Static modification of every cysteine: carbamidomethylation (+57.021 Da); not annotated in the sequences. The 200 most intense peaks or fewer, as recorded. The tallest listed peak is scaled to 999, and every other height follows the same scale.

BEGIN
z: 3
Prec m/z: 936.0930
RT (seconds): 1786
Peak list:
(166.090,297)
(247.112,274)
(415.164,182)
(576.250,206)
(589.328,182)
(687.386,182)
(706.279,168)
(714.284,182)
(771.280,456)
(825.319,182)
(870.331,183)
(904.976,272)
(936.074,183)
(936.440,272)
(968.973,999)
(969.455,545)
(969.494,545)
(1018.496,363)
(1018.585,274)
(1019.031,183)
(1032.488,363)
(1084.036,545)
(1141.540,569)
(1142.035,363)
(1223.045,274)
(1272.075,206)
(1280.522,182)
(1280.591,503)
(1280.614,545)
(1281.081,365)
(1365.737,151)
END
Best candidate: VM[Oxidation]DYDMVGANDTIGETYIDLENRR
Assignment confidence: 90%
Modifications: oxidation on M2
Molecular formula: C117H184N32O44S2
Theoretical neutral mass: 2805.2586 Da
Precursor error: -0.5 ppm
Matched intensity: 54%
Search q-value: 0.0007
Peak identities:
y17^2: 968.973
y20^2: 1141.540
y19^2: 1084.036
y22^2: 1280.591
b6: 771.280
y22^2 M+1: 1281.081
y18^2: 1018.496
y20^2 M+1: 1142.035
b2: 247.112
y21^2: 1223.045
y15^2: 904.976
y22-NH3^2: 1272.075
b7: 870.331
y5: 687.386

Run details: Sample organism: Opisthorchis viverrini. Sample details: material: 120k extracellular vesicles from adult worm excretory/secretory products; medium: RPMI 1640 with 1% glucose; extract: intravesicular cargo proteins (sonication release); fraction: gel slice 2. The proteins were cleaved with trypsin. Data were collected on TripleTOF 6600.